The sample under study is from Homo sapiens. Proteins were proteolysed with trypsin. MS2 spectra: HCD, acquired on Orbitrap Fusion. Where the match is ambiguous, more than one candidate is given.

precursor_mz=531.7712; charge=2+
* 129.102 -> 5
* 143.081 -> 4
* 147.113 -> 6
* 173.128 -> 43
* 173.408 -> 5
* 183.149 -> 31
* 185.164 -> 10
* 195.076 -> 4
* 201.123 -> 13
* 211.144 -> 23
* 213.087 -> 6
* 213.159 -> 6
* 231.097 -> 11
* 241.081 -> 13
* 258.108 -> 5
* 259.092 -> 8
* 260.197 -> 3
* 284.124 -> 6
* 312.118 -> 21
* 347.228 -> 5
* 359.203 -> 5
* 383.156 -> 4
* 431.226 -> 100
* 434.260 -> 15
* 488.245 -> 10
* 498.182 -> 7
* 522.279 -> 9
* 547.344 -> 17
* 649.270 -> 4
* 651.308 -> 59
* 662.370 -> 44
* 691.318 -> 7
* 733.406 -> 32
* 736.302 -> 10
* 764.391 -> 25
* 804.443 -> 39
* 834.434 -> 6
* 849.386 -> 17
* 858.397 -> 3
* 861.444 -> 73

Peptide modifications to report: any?
No modification to report.

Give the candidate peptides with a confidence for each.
{"EEAADLSSLK": "99%"}

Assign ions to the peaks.
ion	m/z
y6	662.370
y8	804.443
y7	733.406
b3-H2O	312.118
y5	547.344
y4	434.260
b2-H2O	241.081
a2	231.097
b2	259.092
b5-H2O	498.182
y1	147.113
y3	347.228
y1-H2O	129.102
AAD internal	258.108
b4-H2O	383.156
y2	260.197

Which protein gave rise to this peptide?
Peroxiredoxin-like 2A (PRXL2A, Q9BRX8), residues 90 to 99.